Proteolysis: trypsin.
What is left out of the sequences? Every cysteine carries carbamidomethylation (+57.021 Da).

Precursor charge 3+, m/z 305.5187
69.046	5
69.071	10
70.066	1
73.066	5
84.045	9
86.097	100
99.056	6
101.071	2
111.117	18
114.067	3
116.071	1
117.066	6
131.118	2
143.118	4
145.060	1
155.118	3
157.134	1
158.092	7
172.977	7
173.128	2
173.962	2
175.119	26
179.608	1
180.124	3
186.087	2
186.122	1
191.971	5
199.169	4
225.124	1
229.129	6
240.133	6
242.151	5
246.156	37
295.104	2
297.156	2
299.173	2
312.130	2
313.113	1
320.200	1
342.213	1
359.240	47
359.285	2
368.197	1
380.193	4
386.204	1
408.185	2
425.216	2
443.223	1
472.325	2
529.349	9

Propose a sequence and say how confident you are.
#1 GSLQGLLAR | high, 99%

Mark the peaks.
[(86.097, "imm L/I"), (359.240, "y3"), (246.156, "y2"), (175.119, "y1"), (84.045, "imm Q-NH3"), (529.349, "y5"), (158.092, "y1-NH3"), (229.129, "y2-NH3"), (117.066, "a2"), (240.133, "b3-H2O"), (242.151, "internal LQ"), (180.124, "y3 2+"), (101.071, "imm Q"), (425.216, "b5-H2O"), (186.087, "internal QG"), (472.325, "y4"), (299.173, "internal LQG"), (386.204, "b4"), (368.197, "b4-H2O"), (145.060, "b2"), (342.213, "y3-NH3"), (443.223, "b5")]

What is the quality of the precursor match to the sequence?
With a calculated m/z of 305.5188, the error comes to -0.3 ppm.

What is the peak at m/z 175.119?
m/z 175.119 corresponds to y1, i.e. the last residue (R), charge 1+.

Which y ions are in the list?
y1, y2, y3, y4 and y5.